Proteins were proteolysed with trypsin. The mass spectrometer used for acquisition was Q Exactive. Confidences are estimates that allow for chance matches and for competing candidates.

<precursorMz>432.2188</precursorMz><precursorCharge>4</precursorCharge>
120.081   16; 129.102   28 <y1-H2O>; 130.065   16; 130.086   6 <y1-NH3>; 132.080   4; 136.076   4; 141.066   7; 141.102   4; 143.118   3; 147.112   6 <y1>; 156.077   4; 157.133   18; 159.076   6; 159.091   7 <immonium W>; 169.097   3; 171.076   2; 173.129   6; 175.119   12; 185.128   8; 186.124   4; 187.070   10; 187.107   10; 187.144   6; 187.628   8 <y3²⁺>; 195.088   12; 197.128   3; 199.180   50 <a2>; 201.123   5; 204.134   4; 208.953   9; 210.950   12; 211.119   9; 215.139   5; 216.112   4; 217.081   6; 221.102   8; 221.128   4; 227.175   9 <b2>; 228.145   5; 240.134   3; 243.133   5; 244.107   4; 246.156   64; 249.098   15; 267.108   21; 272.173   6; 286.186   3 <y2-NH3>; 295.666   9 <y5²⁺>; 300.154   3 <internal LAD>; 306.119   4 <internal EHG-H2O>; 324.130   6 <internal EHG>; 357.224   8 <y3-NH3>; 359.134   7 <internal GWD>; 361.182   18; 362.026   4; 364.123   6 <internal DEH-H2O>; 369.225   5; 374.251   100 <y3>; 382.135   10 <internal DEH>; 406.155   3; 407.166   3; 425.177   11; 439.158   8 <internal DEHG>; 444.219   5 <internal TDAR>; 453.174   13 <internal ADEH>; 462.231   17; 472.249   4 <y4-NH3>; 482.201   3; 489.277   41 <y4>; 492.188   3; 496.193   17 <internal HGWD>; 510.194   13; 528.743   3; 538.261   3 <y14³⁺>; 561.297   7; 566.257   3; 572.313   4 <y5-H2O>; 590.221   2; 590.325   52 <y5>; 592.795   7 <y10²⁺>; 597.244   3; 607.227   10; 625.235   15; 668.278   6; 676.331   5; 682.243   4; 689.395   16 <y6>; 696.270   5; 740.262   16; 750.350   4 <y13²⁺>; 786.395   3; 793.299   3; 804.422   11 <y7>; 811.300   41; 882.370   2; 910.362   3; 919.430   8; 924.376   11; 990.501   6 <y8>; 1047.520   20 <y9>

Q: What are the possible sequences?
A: ILADEHGWDVTDARK (firm)

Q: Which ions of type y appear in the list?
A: y1, y3, y4, y5, y6, y7, y8, y9, y10, y13 and y14.